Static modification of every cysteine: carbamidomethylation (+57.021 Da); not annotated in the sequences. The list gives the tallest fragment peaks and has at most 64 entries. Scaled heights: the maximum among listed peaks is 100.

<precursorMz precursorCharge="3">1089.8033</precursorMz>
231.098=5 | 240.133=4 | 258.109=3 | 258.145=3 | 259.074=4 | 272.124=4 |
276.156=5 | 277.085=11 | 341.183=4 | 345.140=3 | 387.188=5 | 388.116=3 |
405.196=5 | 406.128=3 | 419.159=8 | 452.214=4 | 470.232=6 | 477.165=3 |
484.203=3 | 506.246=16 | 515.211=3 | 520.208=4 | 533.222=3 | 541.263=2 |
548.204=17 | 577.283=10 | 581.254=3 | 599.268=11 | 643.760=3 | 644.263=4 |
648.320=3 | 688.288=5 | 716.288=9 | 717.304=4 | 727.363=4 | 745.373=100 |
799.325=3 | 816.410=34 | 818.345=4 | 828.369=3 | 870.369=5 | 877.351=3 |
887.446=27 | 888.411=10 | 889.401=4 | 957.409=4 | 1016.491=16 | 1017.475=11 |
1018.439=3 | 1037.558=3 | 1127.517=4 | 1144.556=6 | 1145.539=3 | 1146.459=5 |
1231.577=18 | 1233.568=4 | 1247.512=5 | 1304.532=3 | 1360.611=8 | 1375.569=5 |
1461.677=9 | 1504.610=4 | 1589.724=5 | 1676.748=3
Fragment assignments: 745.373 is y(7) | 816.410 is y(8) | 887.446 is y(9) | 1231.577 is y(12) | 548.204 is b(5) | 506.246 is y(4) | 1016.491 is y(10) | 599.268 is internal PATAEE | 277.085 is internal EM(ox) | 577.283 is y(5) | 1461.677 is y(14) | 716.288 is b(7) | 1360.611 is y(13) | 419.159 is b(4) | 1144.556 is y(11) | 405.196 is y(3) | 1146.459 is b(11) | 276.156 is y(2) | 231.098 is internal ET | 387.188 is y(3)-H2O | 870.369 is b(9)-H2O | 1589.724 is y(16) | 1247.512 is b(12) | 1375.569 is b(14) | 259.074 is internal EM(ox)-H2O | 520.208 is a(5) | 1504.610 is b(15) | 272.124 is b(3) | 240.133 is internal AAP | 727.363 is y(7)-H2O | 1127.517 is y(11)-NH3 | 341.183 is internal PATA | 258.109 is internal QE | 1304.532 is b(13) | 345.140 is internal ESQ | 799.325 is b(8)-H2O | 581.254 is b(6)-CH4SO | 1676.748 is y(17) | 484.203 is b(5)-CH4SO | 648.320 is y(6) | 388.116 is internal EM(ox)E-H2O | 258.145 is y(2)-H2O | 477.165 is internal AEM(ox)E | 406.128 is internal EM(ox)E
Likeliest peptide: AAEM(ox)EPATAEETGAESSGATESQEAAPAATEEK
Probability: 0.98
Elemental formula: C130H207N35O61S
Calculated monoisotopic mass: 3266.3892 Da
Mass error: -0.4 ppm
Explained intensity: 83%
Bond coverage: 24 of 32
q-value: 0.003
Observed mass: 3266.388 Da

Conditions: Biological source: Myxococcus xanthus DK 1622. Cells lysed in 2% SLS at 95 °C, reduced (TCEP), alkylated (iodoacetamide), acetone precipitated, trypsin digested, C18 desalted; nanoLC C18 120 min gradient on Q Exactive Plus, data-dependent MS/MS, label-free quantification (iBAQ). Recorded for this sample: strain: DK1622 derivative. Cleavage enzyme: trypsin.